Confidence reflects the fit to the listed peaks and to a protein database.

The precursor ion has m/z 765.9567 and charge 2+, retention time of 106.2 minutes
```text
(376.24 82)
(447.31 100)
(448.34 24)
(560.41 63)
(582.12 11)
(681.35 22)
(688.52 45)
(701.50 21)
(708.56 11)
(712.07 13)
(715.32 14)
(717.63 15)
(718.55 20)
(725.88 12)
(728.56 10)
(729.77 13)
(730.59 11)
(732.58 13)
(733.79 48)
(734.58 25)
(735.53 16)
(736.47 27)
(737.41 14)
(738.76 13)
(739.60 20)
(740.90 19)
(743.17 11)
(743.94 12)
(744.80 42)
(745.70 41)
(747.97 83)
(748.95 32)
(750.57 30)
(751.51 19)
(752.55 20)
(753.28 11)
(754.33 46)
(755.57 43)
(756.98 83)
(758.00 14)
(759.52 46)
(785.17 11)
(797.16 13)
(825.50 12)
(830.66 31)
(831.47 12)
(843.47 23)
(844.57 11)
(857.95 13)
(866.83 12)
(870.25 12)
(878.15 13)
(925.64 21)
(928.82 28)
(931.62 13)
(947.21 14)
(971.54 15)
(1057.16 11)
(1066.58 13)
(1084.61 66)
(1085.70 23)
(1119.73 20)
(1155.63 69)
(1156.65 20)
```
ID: GLQISTTAAQIAK[TMT6plex] 0.99
Theoretical neutral mass: 1529.8980 Da; Precursor mass error: +0.6 ppm; Share of listed intensity explained: 47%; Protein match: Adenomatous polyposis coli protein (APC, P25054); Position in protein: 877-889; Organism: Homo sapiens; Residues the ladder does not order: G1-I4, S5-T6
Ion assignments: y1 = 376.24, y2 = 447.31, y3 = 560.41, y4 = 688.52, y5 = 759.52, y6 = 830.66, y7 = 931.62, y9 = 1119.73, b7 = 701.50, b9 = 843.47, b10 = 971.54, b11 = 1084.61, b12 = 1155.63, b9-18 = 825.50, b11-18 = 1066.58, precursor-18(2+) = 756.98, y2 M+1 = 448.34, y6 M+1 = 831.47, b9 M+1 = 844.57, b11 M+1 = 1085.70, b12 M+1 = 1156.65

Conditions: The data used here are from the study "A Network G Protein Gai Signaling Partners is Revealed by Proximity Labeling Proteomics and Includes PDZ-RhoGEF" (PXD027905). The sample was obtained from Homo sapiens. Digestion enzyme: trypsin. Recorded with CID fragmentation (instrument: Orbitrap Fusion). Fragment tolerance: 0.5 m/z.